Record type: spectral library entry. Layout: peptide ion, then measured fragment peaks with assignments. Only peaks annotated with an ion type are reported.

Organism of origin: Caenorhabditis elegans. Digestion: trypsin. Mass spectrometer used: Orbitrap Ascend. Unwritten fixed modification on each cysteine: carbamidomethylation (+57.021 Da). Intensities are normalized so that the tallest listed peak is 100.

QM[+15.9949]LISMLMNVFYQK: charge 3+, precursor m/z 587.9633
104.053(25) = Imm-M
120.081(14) = Imm-F
129.102(8) = y1-H2O+
130.086(9) = y1-NH3+
136.076(12) = Imm-Y
147.113(13) = y1+
186.124(13) = internal NV-CO
214.119(5) = internal NV
246.091(18) = internal MN
257.161(10) = y2-H2O+
258.145(18) = y2-NH3+
259.075(9) = b2-NH3+
275.171(17) = y2+
276.101(8) = b2+
292.129(10) = internal YQ
345.159(7) = internal MNV
361.187(8) = a3+
372.158(15) = b3-NH3+
374.211(6) = internal M[+15.9949]LI
389.186(7) = b3+
438.235(38) = y3+
439.198(5) = internal FYQ
465.231(5) = y7++
484.259(6) = b4-H2O+
485.242(12) = b4-NH3+
502.269(14) = b4+
571.291(17) = b5-H2O+
585.303(91) = y4+
656.345(6) = b6-CH4SO+
684.374(35) = y5+
692.347(5) = a6+
702.331(35) = b6-H2O+
720.342(52) = b6+
769.430(6) = b7-CH4SO+
781.387(19) = y6-NH3+
798.414(100) = y6+
805.433(8) = a7+
815.414(18) = b7-H2O+
833.427(48) = b7+
912.428(25) = y7-NH3+
929.455(59) = y7+
964.466(8) = b8+
1025.511(6) = y8-NH3+
1042.538(9) = y8+
1078.507(9) = b9+
Confidence: firm, 99%

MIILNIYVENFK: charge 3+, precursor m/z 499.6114
120.081(14) = Imm-F
129.102(5) = y1-H2O+
130.086(3) = y1-NH3+
136.076(84) = Imm-Y
147.112(4) = y1+
199.180(10) = internal II-CO
200.139(4) = internal LN-CO
217.137(32) = a2+
227.175(6) = internal II
228.134(8) = internal LN
229.118(4) = internal VE
244.092(3) = internal EN
245.132(16) = b2+
294.181(11) = y2+
318.671(5) = y5++
341.218(15) = internal ILN
343.160(6) = internal VEN
358.215(21) = b3+
391.197(5) = y3-NH3+
400.203(7) = y6++
408.224(16) = y3+
443.304(3) = a4+
454.303(5) = internal IILN
471.299(10) = b4+
519.256(12) = y4-H2O+
537.266(39) = y4+
557.349(3) = a5+
568.316(9) = b5-NH3+
585.343(29) = b5+
636.335(100) = y5+
670.432(3) = a6+
681.400(7) = b6-NH3+
698.426(20) = b6+
799.398(59) = y6+
912.482(7) = y7+
1026.526(8) = y8+
1139.608(3) = y9+
Confidence: firm, 99%

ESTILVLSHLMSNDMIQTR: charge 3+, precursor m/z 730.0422
110.071(9) = Imm-H
175.119(15) = y1+
189.087(7) = a2+
199.071(10) = b2-H2O+
225.098(9) = internal SH
276.167(9) = y2+
300.119(30) = b3-H2O+
318.129(9) = b3+
338.182(19) = internal LSH
404.225(16) = y3+
413.203(51) = b4-H2O+
431.212(11) = b4+
451.265(9) = internal LSHL
517.309(29) = y4+
526.287(23) = b5-H2O+
625.355(13) = b6-H2O+
648.350(44) = y5+
673.320(22) = y11++
708.325(7) = y12-NH3++
716.836(29) = y12++
763.377(34) = y6+
773.379(64) = y13++
814.407(10) = y14-NH3++
822.913(70) = y14++
870.949(13) = y15-NH3++
877.420(25) = y7+
879.455(100) = y15++
935.998(22) = y16++
962.529(7) = b9-H2O+
964.450(68) = y8+
980.533(7) = b9+
986.522(17) = y17++
1075.610(10) = b10-H2O+
1093.627(14) = b10+
1095.492(54) = y9+
1208.577(33) = y10+
1224.667(7) = b11+
1345.633(7) = y11+
1432.670(11) = y12+
Confidence: firm, 99%

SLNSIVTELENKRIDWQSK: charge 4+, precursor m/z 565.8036
147.113(2) = y1+
173.128(100) = a2+
174.087(6) = internal NS-CO
183.113(1) = b2-H2O+
184.072(2) = internal NS-H2O
201.123(19) = b2+
202.082(8) = internal NS
228.134(1) = internal LN
234.145(3) = y2+
243.134(2) = internal EL
297.156(7) = b3-H2O+
298.139(2) = b3-NH3+
315.166(11) = b3+
384.188(2) = b4-H2O+
497.273(2) = b5-H2O+
548.283(6) = y4+
549.622(3) = y13+++
549.956(5) = y13+++ M+1
561.301(1) = prec-H2O++++
561.550(4) = prec-NH3++++
561.800(3) = prec-NH3++++ M+1
582.644(8) = y14+++
587.821(3) = y9++
620.339(6) = y15+++
649.350(11) = y16+++
652.342(5) = y10++
687.364(49) = y17+++
708.883(9) = y11++
725.060(2) = y18+++
764.897(2) = y12-NH3++
773.404(10) = y12++
814.922(2) = y13-H2O++
815.420(3) = y13-NH3++
823.928(39) = y13++
864.456(2) = y14-H2O++
864.956(5) = y14-NH3++
873.462(44) = y14++
930.004(11) = y15++
973.520(3) = y16++
Confidence: firm, 99%

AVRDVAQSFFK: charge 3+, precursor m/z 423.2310
101.071(14) = Imm-Q
120.081(51) = Imm-F
129.102(32) = y1-H2O+
130.086(22) = y1-NH3+
143.118(22) = a2+
147.113(45) = y1+
200.103(6) = internal AQ
207.112(16) = internal SF-CO
221.624(20) = b4++
235.108(8) = internal SF
271.158(6) = b5++
276.170(8) = y2-H2O+
294.181(50) = y2+
319.668(10) = y5-H2O++
371.204(8) = internal VRD
441.249(23) = y3+
442.241(64) = b4+
513.318(25) = a5+
528.281(79) = y4+
540.777(13) = y9-NH3++
541.310(100) = b5+
549.290(14) = y9++
584.353(16) = a6+
590.311(11) = y10-NH3++
598.824(10) = y10++
612.346(75) = b6+
638.329(16) = y5-H2O+
639.313(56) = y5-NH3+
656.339(42) = y5+
710.351(9) = y6-NH3+
727.377(13) = y6+
740.405(11) = b7+
Confidence: firm, 99%